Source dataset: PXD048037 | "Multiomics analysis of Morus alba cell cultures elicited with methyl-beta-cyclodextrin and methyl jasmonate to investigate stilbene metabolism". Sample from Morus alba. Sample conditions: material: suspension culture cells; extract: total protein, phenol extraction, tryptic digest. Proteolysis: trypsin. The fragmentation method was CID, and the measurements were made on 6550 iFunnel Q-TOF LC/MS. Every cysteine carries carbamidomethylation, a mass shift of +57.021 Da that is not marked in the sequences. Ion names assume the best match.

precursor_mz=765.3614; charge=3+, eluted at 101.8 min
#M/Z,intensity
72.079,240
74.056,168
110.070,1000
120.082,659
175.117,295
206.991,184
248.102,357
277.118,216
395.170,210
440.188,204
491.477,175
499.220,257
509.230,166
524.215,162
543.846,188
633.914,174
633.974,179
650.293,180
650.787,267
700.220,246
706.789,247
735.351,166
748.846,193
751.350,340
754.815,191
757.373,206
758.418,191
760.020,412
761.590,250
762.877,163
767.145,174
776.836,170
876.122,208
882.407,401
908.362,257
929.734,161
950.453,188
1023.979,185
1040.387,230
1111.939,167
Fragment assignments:
  175.117 y1+
  882.407 y7+
  950.453 y16++
  633.974 y16+++
  1023.979 y17++
  248.102 b2+
  395.170 b3+
  524.215 b4+
  650.293 b11++
  72.079 imm(V)
  110.070 imm(H)
  120.082 imm(F)
Leading candidate: (carb)-GFFEVTHDVSHLTCADFLR, weak, 40%; or anything else, weak, 60%
Neutral mass: 2293.062 Da